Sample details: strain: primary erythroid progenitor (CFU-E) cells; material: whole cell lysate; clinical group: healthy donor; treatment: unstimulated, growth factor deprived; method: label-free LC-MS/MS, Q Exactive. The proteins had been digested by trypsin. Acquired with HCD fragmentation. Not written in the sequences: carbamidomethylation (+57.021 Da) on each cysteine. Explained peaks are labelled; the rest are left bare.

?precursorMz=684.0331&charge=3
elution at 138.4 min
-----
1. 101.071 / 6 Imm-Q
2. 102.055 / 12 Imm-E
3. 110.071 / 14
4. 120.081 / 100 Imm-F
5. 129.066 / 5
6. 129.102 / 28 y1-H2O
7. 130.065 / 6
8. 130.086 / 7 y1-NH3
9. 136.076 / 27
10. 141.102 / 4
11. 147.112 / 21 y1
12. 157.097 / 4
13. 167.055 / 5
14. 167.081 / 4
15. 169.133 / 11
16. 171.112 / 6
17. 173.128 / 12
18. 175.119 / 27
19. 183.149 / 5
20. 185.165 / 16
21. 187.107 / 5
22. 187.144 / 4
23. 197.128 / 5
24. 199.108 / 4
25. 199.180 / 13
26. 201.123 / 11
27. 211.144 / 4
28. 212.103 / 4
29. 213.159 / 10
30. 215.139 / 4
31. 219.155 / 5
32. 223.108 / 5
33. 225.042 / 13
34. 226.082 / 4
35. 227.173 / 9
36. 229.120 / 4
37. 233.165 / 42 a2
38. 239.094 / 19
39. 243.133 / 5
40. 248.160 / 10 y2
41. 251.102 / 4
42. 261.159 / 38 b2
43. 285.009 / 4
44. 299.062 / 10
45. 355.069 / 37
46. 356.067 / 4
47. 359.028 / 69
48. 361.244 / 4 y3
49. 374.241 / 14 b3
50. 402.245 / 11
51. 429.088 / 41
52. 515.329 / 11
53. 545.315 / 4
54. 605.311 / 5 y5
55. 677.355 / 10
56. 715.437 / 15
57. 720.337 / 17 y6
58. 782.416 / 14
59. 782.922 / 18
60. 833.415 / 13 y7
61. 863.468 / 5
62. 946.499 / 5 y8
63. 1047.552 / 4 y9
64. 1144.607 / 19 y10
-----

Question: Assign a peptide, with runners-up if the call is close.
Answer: FLLVGQTM[Oxidation]PTLLDEDLTK [99%]

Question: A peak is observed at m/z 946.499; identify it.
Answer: That's y8 at m/z 946.499, in other words the last 8 residues (LLDEDLTK), charge 1+.

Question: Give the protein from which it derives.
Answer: Ubiquitin carboxyl-terminal hydrolase 24 (USP24, Q9UPU5), residues 1245 to 1262.

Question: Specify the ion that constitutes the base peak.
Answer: The identity of the m/z 120.081 peak is Imm-F: the immonium ion of phenylalanine.

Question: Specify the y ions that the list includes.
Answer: y1, y2, y3, y5, y6, y7, y8, y9 and y10.